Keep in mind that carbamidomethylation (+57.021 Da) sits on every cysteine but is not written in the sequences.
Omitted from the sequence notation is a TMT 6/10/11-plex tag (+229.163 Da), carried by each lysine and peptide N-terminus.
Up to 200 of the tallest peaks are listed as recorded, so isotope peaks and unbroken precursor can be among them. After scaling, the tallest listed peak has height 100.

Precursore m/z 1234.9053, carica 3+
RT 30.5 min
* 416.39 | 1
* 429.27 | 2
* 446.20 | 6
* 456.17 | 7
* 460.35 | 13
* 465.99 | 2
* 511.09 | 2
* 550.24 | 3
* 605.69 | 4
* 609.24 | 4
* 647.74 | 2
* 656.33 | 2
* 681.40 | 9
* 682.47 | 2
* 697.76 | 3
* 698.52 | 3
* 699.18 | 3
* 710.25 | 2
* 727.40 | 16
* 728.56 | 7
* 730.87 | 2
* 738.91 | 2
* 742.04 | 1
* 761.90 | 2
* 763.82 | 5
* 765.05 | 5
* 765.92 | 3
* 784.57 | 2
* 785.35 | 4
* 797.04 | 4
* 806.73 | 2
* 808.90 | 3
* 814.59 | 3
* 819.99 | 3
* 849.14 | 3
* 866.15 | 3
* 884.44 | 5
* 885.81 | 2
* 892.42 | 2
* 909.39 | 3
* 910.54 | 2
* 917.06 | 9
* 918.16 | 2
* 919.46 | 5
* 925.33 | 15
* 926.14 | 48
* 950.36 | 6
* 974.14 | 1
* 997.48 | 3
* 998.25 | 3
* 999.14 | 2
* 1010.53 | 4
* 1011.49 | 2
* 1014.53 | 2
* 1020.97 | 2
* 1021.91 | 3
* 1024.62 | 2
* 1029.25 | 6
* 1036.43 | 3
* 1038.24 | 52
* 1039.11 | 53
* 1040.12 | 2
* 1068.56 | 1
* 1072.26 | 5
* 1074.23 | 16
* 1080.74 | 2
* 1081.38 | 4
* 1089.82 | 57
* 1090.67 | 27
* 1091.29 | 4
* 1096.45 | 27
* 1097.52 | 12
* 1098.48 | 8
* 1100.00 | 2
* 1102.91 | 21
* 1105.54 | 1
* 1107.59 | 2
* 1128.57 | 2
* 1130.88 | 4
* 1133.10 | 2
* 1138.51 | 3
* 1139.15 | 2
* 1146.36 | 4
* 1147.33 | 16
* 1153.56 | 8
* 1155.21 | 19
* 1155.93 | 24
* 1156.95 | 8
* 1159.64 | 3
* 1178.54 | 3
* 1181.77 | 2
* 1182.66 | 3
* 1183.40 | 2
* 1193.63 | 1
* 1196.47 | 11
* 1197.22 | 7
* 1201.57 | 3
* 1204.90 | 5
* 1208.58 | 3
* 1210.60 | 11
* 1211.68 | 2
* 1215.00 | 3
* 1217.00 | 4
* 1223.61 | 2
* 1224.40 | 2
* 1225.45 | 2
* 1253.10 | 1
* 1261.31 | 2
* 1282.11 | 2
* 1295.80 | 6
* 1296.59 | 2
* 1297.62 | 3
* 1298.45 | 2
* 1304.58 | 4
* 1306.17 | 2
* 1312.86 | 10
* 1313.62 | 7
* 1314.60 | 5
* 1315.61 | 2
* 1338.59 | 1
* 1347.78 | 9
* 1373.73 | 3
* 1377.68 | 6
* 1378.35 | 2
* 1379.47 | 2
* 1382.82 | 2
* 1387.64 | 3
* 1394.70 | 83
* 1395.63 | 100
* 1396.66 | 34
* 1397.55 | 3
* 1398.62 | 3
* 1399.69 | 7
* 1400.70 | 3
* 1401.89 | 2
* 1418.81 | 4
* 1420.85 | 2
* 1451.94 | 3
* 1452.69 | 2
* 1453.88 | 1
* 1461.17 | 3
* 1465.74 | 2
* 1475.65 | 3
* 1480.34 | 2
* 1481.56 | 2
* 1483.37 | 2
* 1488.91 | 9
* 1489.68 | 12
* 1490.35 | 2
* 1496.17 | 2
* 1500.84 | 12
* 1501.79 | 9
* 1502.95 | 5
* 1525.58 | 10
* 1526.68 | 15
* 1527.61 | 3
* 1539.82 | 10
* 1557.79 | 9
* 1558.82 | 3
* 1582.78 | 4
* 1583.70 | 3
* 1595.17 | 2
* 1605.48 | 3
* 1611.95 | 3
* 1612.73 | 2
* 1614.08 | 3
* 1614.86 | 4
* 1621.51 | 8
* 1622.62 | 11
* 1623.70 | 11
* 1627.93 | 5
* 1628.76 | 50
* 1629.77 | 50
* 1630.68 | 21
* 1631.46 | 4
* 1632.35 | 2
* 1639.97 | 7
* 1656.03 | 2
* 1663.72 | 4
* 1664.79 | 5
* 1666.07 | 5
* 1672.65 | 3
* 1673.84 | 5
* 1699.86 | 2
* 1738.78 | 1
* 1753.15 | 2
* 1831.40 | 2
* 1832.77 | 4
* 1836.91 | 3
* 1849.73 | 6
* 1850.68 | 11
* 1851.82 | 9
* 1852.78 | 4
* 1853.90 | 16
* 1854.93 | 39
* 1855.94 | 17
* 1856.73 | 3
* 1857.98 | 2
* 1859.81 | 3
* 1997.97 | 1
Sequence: TEPGIGPEGNMSTGAPQPNLMPSNPDSGMYSPSR 99%
Chemical formula: C152[13C]4H245N42[15N]O55S3 | Intensity explained: 38% | Residues the ladder does not order: T1-E2, P3-I5, G6-E8, G9-M11, P16-Q17, P18-L20, P25-D26, S27-M29, S31-R34
Peak assignments: 1394.70 [y13], 1089.82 [b20²⁺], 1038.24 [y19²⁺], 1628.76 [b15], 1629.77 [b15 M+1], 1096.45 [y10], 1155.21 [b21²⁺], 1853.90 [b17], 727.40 [b5], 925.33 [y17²⁺], 460.35 [b2], 1500.84 [b13], 1097.52 [y10 M+1], 1622.62 [y32²⁺], 1196.47 [y23²⁺], 1210.60 [y11], 1525.58 [y14], 1539.82 [b14-H2O], 1501.79 [b13 M+1], 1488.91 [y29²⁺], 1557.79 [b14], 1153.56 [a10], 728.56 [b5 M+1], 1399.69 [b12], 1849.73 [y17], 446.20 [y4], 884.44 [y8], 1010.53 [b8], 609.24 [y5], 1400.70 [b12 M+1], 1558.82 [b14 M+1], 1297.62 [y12], 1298.45 [y12 M+1], 1211.68 [y11 M+1], 1011.49 [b8 M+1]

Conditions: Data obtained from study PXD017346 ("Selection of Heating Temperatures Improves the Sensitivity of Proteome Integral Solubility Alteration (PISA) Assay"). The sample was sourced from Homo sapiens. Conditions of this sample: material: cell line lysate. Proteins were subjected to digestion with trypsin. Note that the data were acquired on Orbitrap Fusion with CID fragmentation. MS2 resolution: low (0.5 m/z tolerance).